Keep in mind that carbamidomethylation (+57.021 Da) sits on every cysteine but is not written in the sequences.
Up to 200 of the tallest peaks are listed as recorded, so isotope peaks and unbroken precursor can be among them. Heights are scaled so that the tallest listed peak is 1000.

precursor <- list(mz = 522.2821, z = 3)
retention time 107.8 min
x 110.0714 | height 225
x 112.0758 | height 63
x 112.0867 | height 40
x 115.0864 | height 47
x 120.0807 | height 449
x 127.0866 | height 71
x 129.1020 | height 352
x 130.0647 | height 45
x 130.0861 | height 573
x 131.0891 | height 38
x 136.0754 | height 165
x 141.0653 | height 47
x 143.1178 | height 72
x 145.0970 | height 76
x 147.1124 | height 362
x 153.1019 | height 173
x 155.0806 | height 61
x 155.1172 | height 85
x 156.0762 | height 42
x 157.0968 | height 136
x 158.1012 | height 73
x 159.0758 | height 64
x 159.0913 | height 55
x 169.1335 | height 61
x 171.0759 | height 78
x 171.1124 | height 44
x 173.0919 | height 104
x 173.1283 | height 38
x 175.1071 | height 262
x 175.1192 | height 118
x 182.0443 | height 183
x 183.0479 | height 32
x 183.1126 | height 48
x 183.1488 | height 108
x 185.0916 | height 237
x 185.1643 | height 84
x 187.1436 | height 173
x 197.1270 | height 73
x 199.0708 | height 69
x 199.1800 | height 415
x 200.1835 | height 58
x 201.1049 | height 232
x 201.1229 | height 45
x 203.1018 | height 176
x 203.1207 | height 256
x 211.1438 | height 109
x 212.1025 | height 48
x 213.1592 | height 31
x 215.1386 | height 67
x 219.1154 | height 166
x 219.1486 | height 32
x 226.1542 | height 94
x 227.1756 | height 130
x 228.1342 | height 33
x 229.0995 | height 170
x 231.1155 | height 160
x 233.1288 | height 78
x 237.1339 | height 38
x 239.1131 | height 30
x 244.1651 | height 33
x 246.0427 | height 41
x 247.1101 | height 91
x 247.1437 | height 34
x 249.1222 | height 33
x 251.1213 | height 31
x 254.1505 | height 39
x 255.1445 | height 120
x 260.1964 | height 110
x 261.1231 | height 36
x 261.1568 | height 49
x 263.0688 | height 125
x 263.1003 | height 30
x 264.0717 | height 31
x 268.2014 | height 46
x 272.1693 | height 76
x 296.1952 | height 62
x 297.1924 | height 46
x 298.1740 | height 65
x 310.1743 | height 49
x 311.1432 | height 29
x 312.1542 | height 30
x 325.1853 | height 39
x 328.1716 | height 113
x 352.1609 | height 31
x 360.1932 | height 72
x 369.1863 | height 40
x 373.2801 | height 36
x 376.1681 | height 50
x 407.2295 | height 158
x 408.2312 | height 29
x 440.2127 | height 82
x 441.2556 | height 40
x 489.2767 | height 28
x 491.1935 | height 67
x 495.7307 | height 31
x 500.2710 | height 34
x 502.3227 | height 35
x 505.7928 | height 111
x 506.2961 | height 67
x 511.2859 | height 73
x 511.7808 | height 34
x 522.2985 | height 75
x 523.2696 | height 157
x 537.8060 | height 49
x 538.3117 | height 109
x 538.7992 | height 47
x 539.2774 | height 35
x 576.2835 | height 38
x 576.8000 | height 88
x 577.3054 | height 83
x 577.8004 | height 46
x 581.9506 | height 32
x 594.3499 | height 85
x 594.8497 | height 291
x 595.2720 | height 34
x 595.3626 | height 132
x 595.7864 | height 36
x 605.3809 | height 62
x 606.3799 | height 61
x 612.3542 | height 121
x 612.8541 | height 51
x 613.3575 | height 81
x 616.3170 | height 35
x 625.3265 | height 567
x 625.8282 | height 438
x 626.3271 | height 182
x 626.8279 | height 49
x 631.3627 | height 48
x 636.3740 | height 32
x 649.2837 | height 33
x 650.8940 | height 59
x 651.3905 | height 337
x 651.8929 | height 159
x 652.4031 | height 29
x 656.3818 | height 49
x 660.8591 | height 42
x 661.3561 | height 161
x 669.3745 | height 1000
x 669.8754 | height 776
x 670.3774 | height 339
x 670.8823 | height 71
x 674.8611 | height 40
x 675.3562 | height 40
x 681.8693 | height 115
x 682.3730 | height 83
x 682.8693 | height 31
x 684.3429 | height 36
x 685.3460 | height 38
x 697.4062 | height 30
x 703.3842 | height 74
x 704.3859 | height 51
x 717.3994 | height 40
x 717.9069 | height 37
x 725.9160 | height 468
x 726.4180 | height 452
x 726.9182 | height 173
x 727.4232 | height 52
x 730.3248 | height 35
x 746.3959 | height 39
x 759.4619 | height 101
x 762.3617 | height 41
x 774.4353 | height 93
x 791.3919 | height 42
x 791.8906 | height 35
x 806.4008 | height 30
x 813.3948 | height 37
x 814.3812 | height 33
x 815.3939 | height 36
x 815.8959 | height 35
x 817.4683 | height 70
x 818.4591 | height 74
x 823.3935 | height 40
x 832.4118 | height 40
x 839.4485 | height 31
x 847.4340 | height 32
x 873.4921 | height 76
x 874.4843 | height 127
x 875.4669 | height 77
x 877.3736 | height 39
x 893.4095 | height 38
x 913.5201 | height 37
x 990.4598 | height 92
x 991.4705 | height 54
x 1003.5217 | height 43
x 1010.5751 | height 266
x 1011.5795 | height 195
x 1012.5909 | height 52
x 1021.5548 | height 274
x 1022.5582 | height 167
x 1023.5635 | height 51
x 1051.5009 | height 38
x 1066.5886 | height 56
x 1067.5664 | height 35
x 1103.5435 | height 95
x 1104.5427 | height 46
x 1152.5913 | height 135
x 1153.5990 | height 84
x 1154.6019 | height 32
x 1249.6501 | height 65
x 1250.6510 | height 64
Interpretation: TTLPMFDKEELLK
Confidence: almost certain, 99%
PTMs: none
Error: +1.7 ppm
Observed mass: 1563.824 Da
Order not fixed by the main ion series: none
Labelled peaks: 120.0807 imm. F, 129.1020 y1-H2O, 130.0861 y1-NH3, 131.0891 y1-NH3 isotope, 147.1124 y1, 175.1071 a2, 185.0916 b2-H2O, 187.1436 y3++, 203.1018 b2, 260.1964 y2, 298.1740 b3-H2O, 373.2801 y3, 376.1681 int(PMF), 491.1935 int(PMFD), 500.2710 int(KEEL), 502.3227 y4, 511.2859 y8++, 576.8000 y9++, 577.3054 y9++ isotope, 616.3170 y10-H2O++, 625.3265 y10++, 625.8282 y10++ isotope, 626.3271 y10++ 2nd isotope, 626.8279 y10++ 3rd isotope, 631.3627 y5, 681.8693 y11++, 682.3730 y11++ isotope, 682.8693 y11++ 2nd isotope, 759.4619 y6, 874.4843 y7, 1021.5548 y8, 1022.5582 y8 isotope, 1023.5635 y8 2nd isotope, 1152.5913 y9, 1153.5990 y9 isotope, 1154.6019 y9 2nd isotope, 1249.6501 y10, 1250.6510 y10 isotope
Likely also present: ILNGRPPLGFLNPR/3 at m/z 521.98, with 175.1192 y1, 227.1756 b2, 272.1693 y2, 651.3905 b6, 703.3842 y6, 913.5201 y8, 1010.5751 y9

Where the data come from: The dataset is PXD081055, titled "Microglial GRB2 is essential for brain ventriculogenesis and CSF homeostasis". The sample was obtained from Mus musculus. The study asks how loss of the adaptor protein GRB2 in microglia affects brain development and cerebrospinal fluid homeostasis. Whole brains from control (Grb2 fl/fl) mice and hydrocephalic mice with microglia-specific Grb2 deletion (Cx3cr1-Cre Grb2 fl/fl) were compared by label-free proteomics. Conditions of this sample: material: whole brain; genotype: microglia-specific Grb2 knockout (Cx3cr1-Cre Grb2 fl/fl); health: hydrocephalus. Protein cleavage by trypsin. MS/MS on Q Exactive Plus, fragmentation by HCD.